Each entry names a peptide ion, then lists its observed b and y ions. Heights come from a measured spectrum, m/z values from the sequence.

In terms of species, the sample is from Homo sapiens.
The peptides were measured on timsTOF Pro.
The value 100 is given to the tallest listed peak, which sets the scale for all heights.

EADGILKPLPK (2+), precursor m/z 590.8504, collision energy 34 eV
244.166 (68) <y2+> / 316.114 (44) <b3+> / 357.250 (18) <y3+> / 373.135 (41) <b4+>
454.302 (100) <y4+> / 486.219 (27) <b5+> / 582.397 (25) <y5+> / 599.304 (12) <b6+>
695.481 (79) <y6+> / 727.398 (13) <b7+> / 808.565 (17) <y7+> / 824.451 (3) <b8+>
865.587 (23) <y8+> / 937.535 (22) <b9+> / 980.614 (20) <y9+> / 1051.651 (9) <y10+>

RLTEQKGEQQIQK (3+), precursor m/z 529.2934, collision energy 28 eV
275.171 (35) <y2+> / 371.240 (23) <b3+> / 378.722 (43) <b6++> / 388.255 (28) <y3+>
407.233 (39) <b7++> / 471.754 (74) <b8++> / 479.769 (41) <y8++> / 500.283 (68) <b4+>
516.314 (16) <y4+> / 535.783 (41) <b9++> / 599.812 (17) <b10++> / 628.341 (100) <b5+>
644.373 (24) <y5+> / 656.354 (31) <b11++> / 756.436 (23) <b6+> / 773.415 (7) <y6+>
813.458 (23) <b7+> / 830.437 (22) <y7+> / 942.500 (15) <b8+> / 958.532 (31) <y8+>
1198.617 (27) <b10+>

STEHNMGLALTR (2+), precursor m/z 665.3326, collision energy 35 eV
389.251 (19) <y3+> / 455.188 (58) <b4+> / 460.288 (40) <y4+> / 569.231 (64) <b5+>
573.372 (27) <y5+> / 630.393 (100) <y6+> / 700.272 (34) <b6+> / 757.293 (30) <b7+>
761.434 (42) <y7+> / 870.377 (23) <b8+> / 875.477 (58) <y8+> / 941.415 (48) <b9+>
1141.578 (50) <y10+>

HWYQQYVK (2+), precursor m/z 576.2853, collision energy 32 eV
246.181 (62) <y2+> / 324.146 (13) <b2+> / 409.245 (29) <y3+> / 487.209 (78) <b3+>
537.303 (100) <y4+> / 615.267 (60) <b4+> / 665.362 (30) <y5+> / 743.326 (36) <b5+>
828.425 (34) <y6+> / 906.389 (47) <b6+> / 1005.458 (62) <b7+> / 1014.504 (70) <y7+>

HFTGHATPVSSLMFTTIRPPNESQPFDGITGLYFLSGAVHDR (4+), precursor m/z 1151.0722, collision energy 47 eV
290.146 (30) <y2+> / 427.205 (49) <y3+> / 501.262 (96) <y9++> / 526.273 (69) <y4+>
561.770 (34) <b11++> / 580.263 (38) <b5+> / 597.310 (14) <y5+> / 618.312 (41) <b12++>
654.332 (40) <y6+> / 741.364 (14) <y7+> / 752.347 (93) <b7+> / 854.448 (64) <y8+>
858.414 (84) <b16++> / 934.471 (15) <y17++> / 982.997 (71) <y18++> / 993.007 (32) <b18++>
1001.516 (14) <y9+> / 1035.501 (29) <b10+> / 1090.059 (14) <b20++> / 1090.542 (14) <y20++>
1122.533 (100) <b11+> / 1147.081 (58) <b21++> / 1155.063 (60) <y21++> / 1164.580 (14) <y10+>
1319.148 (85) <b24++> / 1334.685 (29) <y12+> / 1366.657 (15) <b13+> / 1441.208 (48) <b26++>

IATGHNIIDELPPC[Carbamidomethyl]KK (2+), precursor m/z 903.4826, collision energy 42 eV
343.198 (26) <b4+> / 480.257 (100) <b5+> / 532.291 (30) <y4+> / 594.299 (65) <b6+>
629.344 (44) <y5+> / 707.383 (36) <b7+> / 742.428 (38) <y6+> / 820.468 (83) <b8+>
871.471 (36) <y7+> / 935.495 (59) <b9+> / 986.498 (49) <y8+> / 1064.537 (56) <b10+>
1099.582 (15) <y9+> / 1177.621 (30) <b11+> / 1212.666 (67) <y10+> / 1326.709 (49) <y11+>

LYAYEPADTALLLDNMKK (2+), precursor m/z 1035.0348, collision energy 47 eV
275.208 (9) <y2+> / 277.155 (56) <b2+> / 348.192 (74) <b3+> / 406.248 (32) <y3+>
511.255 (34) <b4+> / 520.291 (92) <y4+> / 635.318 (65) <y5+> / 640.298 (100) <b5+>
748.402 (42) <y6+> / 808.388 (46) <b7+> / 861.486 (27) <y7+> / 923.415 (41) <b8+>
974.570 (38) <y8+> / 1045.607 (32) <y9+> / 1095.499 (41) <b10+> / 1146.655 (51) <y10+>
1208.583 (8) <b11+> / 1261.682 (8) <y11+> / 1429.772 (48) <y13+> / 1558.815 (43) <y14+>

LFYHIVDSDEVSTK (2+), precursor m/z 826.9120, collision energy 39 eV
248.160 (41) <y2+> / 261.160 (58) <b2+> / 335.193 (49) <y3+> / 424.223 (78) <b3+>
434.261 (66) <y4+> / 561.282 (100) <b4+> / 563.304 (80) <y5+> / 674.366 (66) <b5+>
678.330 (28) <y6+> / 765.362 (13) <y7+> / 773.434 (87) <b6+> / 880.389 (80) <y8+>
888.461 (33) <b7+> / 975.493 (14) <b8+> / 979.458 (82) <y9+> / 1090.520 (68) <b9+>
1092.542 (76) <y10+> / 1219.563 (13) <b10+> / 1229.601 (68) <y11+> / 1318.631 (68) <b11+>
1405.663 (36) <b12+>

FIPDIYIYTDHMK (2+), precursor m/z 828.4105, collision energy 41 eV
530.239 (40) <y4+> / 586.324 (67) <b5+> / 631.287 (52) <y5+> / 794.350 (71) <y6+>
907.434 (100) <y7+> / 1070.498 (21) <y8+> / 1183.582 (48) <y9+>

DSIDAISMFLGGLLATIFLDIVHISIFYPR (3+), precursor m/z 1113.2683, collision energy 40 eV
431.177 (40) <b4+> / 502.214 (17) <b5+> / 615.298 (70) <b6+> / 695.388 (60) <y5+>
702.330 (17) <b7+> / 833.371 (65) <b8+> / 953.035 (65) <y16++> / 980.439 (47) <b9+>
1066.119 (100) <y18++> / 1094.630 (62) <y19++> / 1123.141 (18) <y20++> / 1150.545 (17) <b11+>
1253.217 (18) <y22++> / 1318.737 (90) <y23++> / 1362.253 (53) <y24++>

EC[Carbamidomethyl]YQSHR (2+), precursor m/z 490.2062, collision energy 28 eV
290.081 (42) <b2+> / 312.178 (28) <y2+> / 399.210 (25) <y3+> / 453.144 (25) <b3+>
527.268 (100) <y4+> / 690.332 (76) <y5+> / 805.293 (24) <b6+> / 850.362 (18) <y6+>

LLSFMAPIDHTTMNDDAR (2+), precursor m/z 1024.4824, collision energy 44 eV
314.207 (88) <b3+> / 476.210 (51) <y4+> / 592.316 (25) <b5+> / 663.353 (48) <b6+>
721.293 (21) <y6+> / 822.341 (100) <y7+> / 1385.611 (36) <y12+>

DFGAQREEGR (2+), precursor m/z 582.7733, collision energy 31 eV
232.140 (51) <y2+> / 263.103 (55) <b2+> / 320.124 (52) <b3+> / 361.183 (100) <y3+>
490.226 (57) <y4+> / 646.327 (27) <y5+> / 675.321 (12) <b6+> / 774.385 (58) <y6+>
804.363 (47) <b7+> / 933.406 (40) <b8+> / 990.428 (24) <b9+>

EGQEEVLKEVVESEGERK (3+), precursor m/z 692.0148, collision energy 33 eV
417.701 (56) <y7++> / 444.173 (67) <b4+> / 467.235 (93) <y8++> / 489.278 (89) <y4+>
571.290 (68) <b10++> / 618.321 (36) <y5+> / 620.825 (14) <b11++> / 701.880 (64) <y12++>
705.353 (29) <y6+> / 751.415 (100) <y13++> / 815.936 (88) <y14++> / 834.395 (15) <y7+>
880.457 (78) <y15++> / 933.464 (18) <y8+> / 1141.573 (64) <b10+>